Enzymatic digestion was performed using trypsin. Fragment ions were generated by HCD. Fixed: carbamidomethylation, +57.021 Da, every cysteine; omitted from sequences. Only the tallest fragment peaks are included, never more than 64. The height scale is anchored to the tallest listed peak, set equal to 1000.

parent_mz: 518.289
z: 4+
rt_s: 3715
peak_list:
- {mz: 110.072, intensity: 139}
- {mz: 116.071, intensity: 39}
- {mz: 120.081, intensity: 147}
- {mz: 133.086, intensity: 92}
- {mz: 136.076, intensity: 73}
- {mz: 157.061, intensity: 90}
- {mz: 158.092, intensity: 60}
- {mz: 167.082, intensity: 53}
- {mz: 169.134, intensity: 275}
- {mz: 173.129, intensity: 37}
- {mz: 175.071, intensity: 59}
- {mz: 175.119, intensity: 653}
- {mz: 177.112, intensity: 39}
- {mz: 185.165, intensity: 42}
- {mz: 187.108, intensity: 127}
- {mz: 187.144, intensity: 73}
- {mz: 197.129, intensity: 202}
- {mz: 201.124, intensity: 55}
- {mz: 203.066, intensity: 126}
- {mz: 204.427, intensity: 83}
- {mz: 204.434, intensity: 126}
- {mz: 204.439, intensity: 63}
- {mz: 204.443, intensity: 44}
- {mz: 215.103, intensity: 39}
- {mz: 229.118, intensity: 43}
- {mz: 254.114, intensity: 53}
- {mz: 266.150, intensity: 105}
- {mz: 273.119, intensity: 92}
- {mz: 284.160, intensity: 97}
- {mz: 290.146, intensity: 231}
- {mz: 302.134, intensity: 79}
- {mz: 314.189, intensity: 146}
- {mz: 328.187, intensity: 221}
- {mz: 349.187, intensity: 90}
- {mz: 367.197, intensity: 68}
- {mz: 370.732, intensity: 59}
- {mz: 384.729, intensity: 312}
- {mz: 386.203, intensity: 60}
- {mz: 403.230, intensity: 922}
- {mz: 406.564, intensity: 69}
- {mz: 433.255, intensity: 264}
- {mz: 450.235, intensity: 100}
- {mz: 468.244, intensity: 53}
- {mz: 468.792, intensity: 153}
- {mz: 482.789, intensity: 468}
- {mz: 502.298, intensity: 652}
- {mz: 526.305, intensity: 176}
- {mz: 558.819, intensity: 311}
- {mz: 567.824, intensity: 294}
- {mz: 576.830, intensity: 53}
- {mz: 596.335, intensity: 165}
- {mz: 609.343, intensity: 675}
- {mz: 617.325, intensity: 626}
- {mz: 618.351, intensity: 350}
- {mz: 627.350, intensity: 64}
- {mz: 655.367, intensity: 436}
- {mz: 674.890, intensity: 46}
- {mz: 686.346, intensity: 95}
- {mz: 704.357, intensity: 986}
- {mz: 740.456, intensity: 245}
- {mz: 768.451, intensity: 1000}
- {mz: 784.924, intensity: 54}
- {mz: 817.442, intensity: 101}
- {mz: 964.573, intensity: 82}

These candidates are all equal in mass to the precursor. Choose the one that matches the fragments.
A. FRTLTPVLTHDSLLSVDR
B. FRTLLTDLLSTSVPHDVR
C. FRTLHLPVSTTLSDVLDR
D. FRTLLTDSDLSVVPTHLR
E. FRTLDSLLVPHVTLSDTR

The answer is FRTLHLPVSTTLSDVLDR, option C.

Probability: 0.99
Annotated peaks: y(1) at 175.119, y(2) at 290.146, y(3) at 403.230, y(4) at 502.298, y(5) at 617.325, y(6) at 704.357, y(7) at 817.442, b(5) at 655.367, b(5)(2+) at 328.187, b(6) at 768.451, b(6)(2+) at 384.729, b(7)(2+) at 433.255, b(8) at 964.573, b(8)(2+) at 482.789, b(9)(2+) at 526.305, b(10)(2+) at 576.830, b(11)(2+) at 627.350, b(14)(2+) at 784.924, y(1)-NH3 at 158.092, y(2)-NH3 at 273.119, y(3)-NH3 at 386.203, y(6)-H2O at 686.346, b(10)-H2O(2+) at 567.824, b(11)-H2O(2+) at 618.351, b(12)-H2O(2+) at 674.890, a(6) at 740.456, internal PV-CO at 169.134, internal LS-CO at 173.129, internal SD-CO at 175.071, internal VS at 187.108, internal PV at 197.129, internal LS at 201.124, internal SD at 203.066, internal DV at 215.103, internal LD at 229.118, internal PVS-H2O at 266.150, internal PVS at 284.160, internal SDV at 302.134, H immonium at 110.072, F immonium at 120.081